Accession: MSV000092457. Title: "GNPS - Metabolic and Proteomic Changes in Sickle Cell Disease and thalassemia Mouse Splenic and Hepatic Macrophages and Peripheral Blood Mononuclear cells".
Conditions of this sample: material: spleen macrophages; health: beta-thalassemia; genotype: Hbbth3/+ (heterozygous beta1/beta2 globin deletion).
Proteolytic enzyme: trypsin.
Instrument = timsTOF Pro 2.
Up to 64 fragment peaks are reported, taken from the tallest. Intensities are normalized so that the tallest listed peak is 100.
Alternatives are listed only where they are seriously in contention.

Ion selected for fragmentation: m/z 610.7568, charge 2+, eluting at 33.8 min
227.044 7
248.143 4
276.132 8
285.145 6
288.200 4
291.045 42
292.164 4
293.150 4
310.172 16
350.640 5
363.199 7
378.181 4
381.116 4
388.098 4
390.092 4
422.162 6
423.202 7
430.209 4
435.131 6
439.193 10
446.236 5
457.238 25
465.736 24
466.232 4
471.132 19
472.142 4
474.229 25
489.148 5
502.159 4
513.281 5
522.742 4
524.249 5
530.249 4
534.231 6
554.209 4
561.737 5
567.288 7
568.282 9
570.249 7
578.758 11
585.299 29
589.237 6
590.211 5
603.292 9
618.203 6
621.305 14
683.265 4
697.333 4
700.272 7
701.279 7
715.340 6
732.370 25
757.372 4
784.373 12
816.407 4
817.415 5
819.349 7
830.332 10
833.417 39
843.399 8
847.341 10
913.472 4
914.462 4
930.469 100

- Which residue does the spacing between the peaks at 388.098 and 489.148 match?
  Subtraction gives 101.050, which matches the residue mass of threonine (T) (101.048).

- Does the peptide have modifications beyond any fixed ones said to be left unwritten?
  Yes, the peptide bears cyclised carbamidomethylation on C1 and oxidation on M2.

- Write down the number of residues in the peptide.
  Number of residues: 9.

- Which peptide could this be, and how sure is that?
  C[+39.9949]M[+15.9949]PTFQFYK
ID confidence: 0.90
Could also be: none in contention

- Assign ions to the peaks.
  {"930.469": "y7+", "291.045": "b2+", "833.417": "y6+", "585.299": "y4+", "474.229": "internal PTFQ", "457.238": "y3+", "732.370": "y5+", "465.736": "y7++", "471.132": "b4-H2O+", "310.172": "y2+", "578.758": "p-CH4SO++", "847.341": "b7-CH4SO+", "439.193": "internal QFY", "568.282": "y4-NH3+", "276.132": "internal FQ", "423.202": "internal FQF", "567.288": "y4-H2O+", "700.272": "b6-CH4SO+", "715.340": "y5-NH3+", "618.203": "b5-H2O+", "524.249": "internal TFQF", "489.148": "b4+", "388.098": "b3+", "816.407": "y6-NH3+", "292.164": "y2-H2O+", "293.150": "y4++", "530.249": "y8-H2O++"}

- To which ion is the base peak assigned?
  What appears at m/z 930.469 is y7+, namely the last 7 residues (PTFQFYK), charge 1+.